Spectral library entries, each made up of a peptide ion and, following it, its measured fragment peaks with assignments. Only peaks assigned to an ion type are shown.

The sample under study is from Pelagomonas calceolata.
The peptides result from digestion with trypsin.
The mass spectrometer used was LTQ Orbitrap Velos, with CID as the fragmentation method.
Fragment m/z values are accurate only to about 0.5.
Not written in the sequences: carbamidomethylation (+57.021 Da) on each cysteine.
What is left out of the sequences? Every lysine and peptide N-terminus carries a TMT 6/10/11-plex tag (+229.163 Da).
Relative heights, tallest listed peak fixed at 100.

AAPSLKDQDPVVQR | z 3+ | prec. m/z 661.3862
301.2 [5](b1)  372.3 [7](b2)  513.9 [4](b6++)  571.7 [30](b7++)  581.5 [2](y5-NH3)  598.5 [75](y5)  599.4 [23](y5 isotope)  626.5 [3](b8-H2O++)
693.4 [100](b9++)  840.7 [4](b12++)  841.6 [9](y7 or y13++)  904.9 [6](b13++)
How sure: confident

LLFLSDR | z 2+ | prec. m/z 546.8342
175.1 [57](y1)  273.1 [9](y2-NH3)  315.3 [18](a1)  343.3 [52](b1)  360.3 [13](y3-NH3)  377.2 [6](y3)  456.4 [53](b2)  457.3 [14](b2 isotope)
473.2 [6](y4-NH3)  490.3 [15](y4)  575.5 [8](a3)  603.4 [74](b3)  604.5 [34](b3 isotope)  637.4 [29](y5)  638.5 [12](y5 isotope)  716.5 [45](b4)
717.7 [27](b4 isotope)  732.4 [4](y6-H2O)  750.5 [54](y6)  751.5 [21](y6 isotope)  803.6 [20](b5)  804.6 [8](b5 isotope)  918.6 [100](b6)  919.6 [50](b6 isotope)
How sure: confident

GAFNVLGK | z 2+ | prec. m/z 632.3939
287.1 [34](b1)  330.2 [29](a2)  358.2 [41](b2)  376.3 [35](y1)  433.3 [83](y2)  434.3 [13](y2 isotope)  505.3 [43](b3)  546.4 [100](y3)
547.4 [29](y3 isotope)  591.3 [21](a4)  645.5 [30](y4)  646.5 [13](y4 isotope)  718.5 [73](b5)  719.4 [25](b5 isotope)  759.5 [48](y5)  760.5 [20](y5 isotope)
831.6 [37](b6)  832.6 [19](b6 isotope)  888.6 [16](b7)  889.5 [18](y6-NH3)  906.6 [44](y6)  907.6 [17](y6 isotope)
How sure: confident

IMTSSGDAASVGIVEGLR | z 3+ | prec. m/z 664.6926
345.3 [23](y3)  474.4 [28](y4 or b2)  496.9 [25](b8++)  523.4 [8](b9-H2O++)  532.5 [37](b9++)  566.9 [52](b10-H2O++)  573.5 [32](y5)  574.4 [10](y5 isotope)
576.1 [33](b10++)  616.6 [100](b11-H2O++)  622.3 [3](y13++)  625.4 [7](b11++)  686.6 [19](y6)  687.6 [7](y6 isotope)  710.6 [43](b13++)  743.5 [93](y7)
744.6 [31](y7 isotope)  749.6 [3](b5)  760.3 [45](b14++ or y16++)  842.6 [8](y8)  843.5 [4](y8 isotope)  853.4 [22](b16++)  909.6 [12](b17++)  921.6 [6](b7)
929.7 [13](y9)  930.7 [6](y9 isotope)  992.6 [5](b8)  1063.7 [8](b9)  1064.6 [4](b9 isotope)  1132.7 [16](b10-H2O)  1133.7 [6](b10-H2O isotope)  1249.8 [3](b11)
How sure: confident